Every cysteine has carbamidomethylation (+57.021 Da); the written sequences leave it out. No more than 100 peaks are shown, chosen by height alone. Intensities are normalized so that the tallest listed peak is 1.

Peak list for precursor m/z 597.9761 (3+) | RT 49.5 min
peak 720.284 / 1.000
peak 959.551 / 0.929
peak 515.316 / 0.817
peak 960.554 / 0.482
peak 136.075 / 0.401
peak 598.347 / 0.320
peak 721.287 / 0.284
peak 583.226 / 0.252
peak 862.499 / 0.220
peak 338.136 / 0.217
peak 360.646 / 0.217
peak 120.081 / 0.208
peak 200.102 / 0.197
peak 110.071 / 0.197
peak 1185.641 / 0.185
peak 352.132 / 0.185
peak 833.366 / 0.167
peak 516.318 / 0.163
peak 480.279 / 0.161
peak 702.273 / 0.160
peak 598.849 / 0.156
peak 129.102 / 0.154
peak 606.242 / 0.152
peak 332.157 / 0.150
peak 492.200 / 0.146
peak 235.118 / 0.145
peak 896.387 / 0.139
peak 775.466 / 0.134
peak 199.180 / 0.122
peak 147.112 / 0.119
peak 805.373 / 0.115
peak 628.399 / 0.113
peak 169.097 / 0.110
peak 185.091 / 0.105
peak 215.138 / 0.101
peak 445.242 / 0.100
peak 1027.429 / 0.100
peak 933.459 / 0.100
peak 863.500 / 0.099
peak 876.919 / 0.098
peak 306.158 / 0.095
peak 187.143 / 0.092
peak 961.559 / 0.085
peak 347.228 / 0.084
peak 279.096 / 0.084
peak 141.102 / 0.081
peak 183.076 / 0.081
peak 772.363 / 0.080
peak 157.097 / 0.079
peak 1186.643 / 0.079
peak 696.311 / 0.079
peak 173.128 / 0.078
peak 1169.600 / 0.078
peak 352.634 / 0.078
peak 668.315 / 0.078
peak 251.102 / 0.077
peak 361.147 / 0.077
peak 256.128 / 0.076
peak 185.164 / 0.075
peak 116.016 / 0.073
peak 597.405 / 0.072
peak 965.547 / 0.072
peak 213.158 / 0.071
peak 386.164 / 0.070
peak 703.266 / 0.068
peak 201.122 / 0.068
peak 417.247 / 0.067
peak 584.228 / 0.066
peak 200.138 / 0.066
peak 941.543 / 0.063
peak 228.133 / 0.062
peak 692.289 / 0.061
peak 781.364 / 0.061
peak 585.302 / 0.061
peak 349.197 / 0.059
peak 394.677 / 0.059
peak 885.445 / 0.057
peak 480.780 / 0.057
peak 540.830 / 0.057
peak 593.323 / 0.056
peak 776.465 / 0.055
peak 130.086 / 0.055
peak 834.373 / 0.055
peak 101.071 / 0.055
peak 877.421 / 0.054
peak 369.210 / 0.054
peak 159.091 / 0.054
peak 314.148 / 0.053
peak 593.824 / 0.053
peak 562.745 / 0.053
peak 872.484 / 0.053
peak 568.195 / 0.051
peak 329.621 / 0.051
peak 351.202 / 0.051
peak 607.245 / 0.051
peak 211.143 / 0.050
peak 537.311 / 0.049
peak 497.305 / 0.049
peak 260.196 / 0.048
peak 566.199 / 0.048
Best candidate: HPPCNNIPSFLPASLK 99%
Modifications: only the fixed ones; Precursor error: -4.1 ppm; Backbone bonds with an ion: 12 of 15; From protein: Failed axon connections homolog (LOC116292858, A0A6P8HM51); Location: 71-86; Termini: one end was not made by the enzyme; Order not shown by the fragments: H1-P2, P3-C4, P12-A13
Fragment annotation:
110.071: H immonium
120.081: F immonium
129.102: y1-H2O
130.086: y1-NH3
141.102: internal-PA-CO
147.112: y1
157.097: internal-PS-CO
169.097: internal-PA
185.091: internal-PS
200.138: internal-NI-CO
201.122: y4-NH3++
211.143: internal-IP
228.133: internal-NI
235.118: b2
256.128: internal-PAS
260.196: y2
314.148: internal-PSF-H2O
332.157: internal-PSF
347.228: y3
352.132: b6-NH3++
352.634: b6-NH3++ M+1
360.646: b6++
361.147: b6++ M+1
369.210: internal-LPAS
445.242: internal-IPSF
480.279: y9++
480.780: y9++ M+1
492.200: b4
497.305: y5-H2O
515.316: y5
516.318: y5 M+1
583.226: internal-PPCNN
584.228: internal-PPCNN M+1
606.242: b5
607.245: b5 M+1
628.399: y6
692.289: a6
696.311: internal-PPCNNI
702.273: b6-H2O
720.284: b6
721.287: b6 M+1
775.466: y7
776.465: y7 M+1
805.373: a7
833.366: b7
834.373: b7 M+1
862.499: y8
863.500: y8 M+1
941.543: y9-H2O
959.551: y9
960.554: y9 M+1
961.559: y9 M+2

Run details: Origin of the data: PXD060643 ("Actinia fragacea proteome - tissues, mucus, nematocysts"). The sample material stems from Actinia fragacea. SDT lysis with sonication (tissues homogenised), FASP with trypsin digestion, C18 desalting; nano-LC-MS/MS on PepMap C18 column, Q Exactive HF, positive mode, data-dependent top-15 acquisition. Sample conditions: extract: SDT buffer protein extract, trypsin digest. The proteins had been digested by trypsin. Instrument = Q Exactive HF; fragmentation = HCD.